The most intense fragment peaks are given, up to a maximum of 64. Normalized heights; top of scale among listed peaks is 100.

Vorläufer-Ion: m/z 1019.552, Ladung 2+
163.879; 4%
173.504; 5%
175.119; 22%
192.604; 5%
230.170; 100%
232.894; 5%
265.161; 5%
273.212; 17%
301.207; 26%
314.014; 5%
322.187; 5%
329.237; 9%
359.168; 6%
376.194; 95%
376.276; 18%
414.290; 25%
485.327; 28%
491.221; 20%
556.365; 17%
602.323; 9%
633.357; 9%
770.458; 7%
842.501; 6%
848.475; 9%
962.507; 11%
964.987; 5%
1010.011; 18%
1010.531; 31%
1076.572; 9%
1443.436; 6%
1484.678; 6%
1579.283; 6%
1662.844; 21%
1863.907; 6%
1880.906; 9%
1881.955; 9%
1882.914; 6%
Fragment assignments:
m/z 175.119: y1
m/z 230.170: intact tag
m/z 273.212: a1
m/z 301.207: b1
m/z 359.168: y3-NH3
m/z 376.194: y3
m/z 414.290: b2
m/z 485.327: b3
m/z 491.221: y4
m/z 556.365: b4
m/z 848.475: y5
m/z 962.507: b8
Proposed peptides: {"(tmt)-ALAAAGYDVEK(tmt)N(deam)NSR": "99%"}
Theoretical neutral mass: 2037.0897 Da; Explained intensity: 63%; Order not shown by the fragments: A5-D8, V9-E10, N13-S14

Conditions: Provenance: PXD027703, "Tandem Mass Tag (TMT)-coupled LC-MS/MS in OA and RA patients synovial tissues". Organism of origin: Homo sapiens. Sample conditions: run type: fraction series; material: synovial tissue; mixed groups: rheumatoid arthritis pools and osteoarthritis pools; extract: high pH reversed-phase peptide fraction. The digest was prepared with trypsin. Note that the data were acquired on Q Exactive with HCD fragmentation.